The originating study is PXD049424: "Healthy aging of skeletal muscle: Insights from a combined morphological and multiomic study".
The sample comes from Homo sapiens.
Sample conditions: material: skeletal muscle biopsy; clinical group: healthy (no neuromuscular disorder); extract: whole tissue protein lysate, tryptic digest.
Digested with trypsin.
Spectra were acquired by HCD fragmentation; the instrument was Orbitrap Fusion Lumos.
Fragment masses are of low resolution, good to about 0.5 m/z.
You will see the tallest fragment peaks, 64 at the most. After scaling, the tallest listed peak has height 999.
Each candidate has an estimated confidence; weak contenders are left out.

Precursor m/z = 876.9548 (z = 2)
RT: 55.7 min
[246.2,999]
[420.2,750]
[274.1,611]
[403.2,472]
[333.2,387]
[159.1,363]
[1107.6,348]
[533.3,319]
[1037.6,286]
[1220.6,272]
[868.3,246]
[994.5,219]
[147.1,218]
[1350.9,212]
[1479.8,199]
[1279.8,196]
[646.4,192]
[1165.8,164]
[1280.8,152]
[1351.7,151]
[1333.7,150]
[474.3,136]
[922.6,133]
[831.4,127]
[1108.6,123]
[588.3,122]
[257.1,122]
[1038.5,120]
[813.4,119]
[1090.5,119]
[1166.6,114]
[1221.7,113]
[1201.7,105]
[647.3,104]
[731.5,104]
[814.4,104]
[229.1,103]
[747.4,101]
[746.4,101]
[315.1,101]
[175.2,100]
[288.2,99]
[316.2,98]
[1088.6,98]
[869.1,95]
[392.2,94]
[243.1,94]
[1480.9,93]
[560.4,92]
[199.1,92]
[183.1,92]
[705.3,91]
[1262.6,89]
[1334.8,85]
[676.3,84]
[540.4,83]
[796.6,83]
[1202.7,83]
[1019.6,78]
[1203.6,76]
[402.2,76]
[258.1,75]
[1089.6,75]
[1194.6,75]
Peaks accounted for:
  147.1 y1
  333.2 y2
  420.2 y3
  533.3 y4
  646.4 y5
  922.6 y7
  1037.6 y8
  1165.8 y9
  1279.8 y10
  1350.9 y11
  1479.8 y12
  274.1 b2
  403.2 b3
  474.3 b4
  588.3 b5
  831.4 b7
  994.5 b8
  1107.6 b9
  1220.6 b10
  1333.7 b11
  402.2 y3-H2O
  1019.6 y8-H2O
  731.5 y12-H2O++
  813.4 b7-H2O
  1090.5 b9-NH3
  246.2 a2
  868.3 precursor-H2O++
  159.1 W immonium
  647.3 y5 M+1
  1038.5 y8 M+1
  1108.6 b9 M+1
  1166.6 y9 M+1
  1221.7 b10 M+1
  1280.8 y10 M+1
  1334.8 b11 M+1
  1351.7 y11 M+1
  1480.9 y12 M+1
Top hit: C[Carbamidomethyl]LEANKDYIIISWK 99%
Mods: carbamidomethylation on C1 | Chemical formula: C80H125N19O23S | Monoisotopic mass: 1751.8916 Da | Intensity explained: 78% | Protein match: Myomesin-1 (MYOM1, P52179) | Residues: 518-531 | Species: Homo sapiens